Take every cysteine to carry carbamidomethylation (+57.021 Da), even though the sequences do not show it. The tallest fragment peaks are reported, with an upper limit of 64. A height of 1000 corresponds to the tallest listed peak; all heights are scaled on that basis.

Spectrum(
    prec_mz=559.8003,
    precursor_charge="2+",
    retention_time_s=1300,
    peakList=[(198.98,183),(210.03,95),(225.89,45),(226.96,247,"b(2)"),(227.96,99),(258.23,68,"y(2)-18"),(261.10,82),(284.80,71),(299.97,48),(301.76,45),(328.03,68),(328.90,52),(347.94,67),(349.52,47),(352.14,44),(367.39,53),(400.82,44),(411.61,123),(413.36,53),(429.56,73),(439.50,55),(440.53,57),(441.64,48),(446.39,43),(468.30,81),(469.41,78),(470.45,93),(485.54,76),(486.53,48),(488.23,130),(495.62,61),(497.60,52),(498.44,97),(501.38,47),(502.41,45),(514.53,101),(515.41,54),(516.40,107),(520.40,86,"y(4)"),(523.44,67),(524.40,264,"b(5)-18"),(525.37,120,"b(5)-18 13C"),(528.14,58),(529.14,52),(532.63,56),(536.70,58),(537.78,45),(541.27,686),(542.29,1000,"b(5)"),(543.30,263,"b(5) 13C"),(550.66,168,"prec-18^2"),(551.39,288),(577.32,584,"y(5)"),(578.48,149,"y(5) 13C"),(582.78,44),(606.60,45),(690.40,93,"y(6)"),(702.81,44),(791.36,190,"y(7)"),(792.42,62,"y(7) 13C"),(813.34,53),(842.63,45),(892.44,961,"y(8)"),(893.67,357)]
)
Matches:
  LLTTLGDEEK [firm]
Modifications: none
Elemental formula: C48H83N11O19
Explained intensity: 49%
Species: Streptomyces lividans
Measured neutral mass: 1117.586 Da
Order not fixed by the main ion series: D7-K10

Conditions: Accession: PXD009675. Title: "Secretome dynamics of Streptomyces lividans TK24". Sample organism: Streptomyces lividans TK24. The study follows how the secreted proteome of Streptomyces lividans TK24 changes with growth medium and growth phase. Cultures were grown in minimal medium, minimal medium with casamino acids, nutrient broth or phage medium. Culture supernatants were sampled in mid-log, late-log and stationary phase, with biological replicates. Sample conditions: strain: TK24; material: culture supernatant (secretome); medium: minimal medium; time: late-log exponential phase; method: in-solution digestion. Protease: trypsin. Dissociation method: CID. MS2 resolution: low (0.5 m/z tolerance).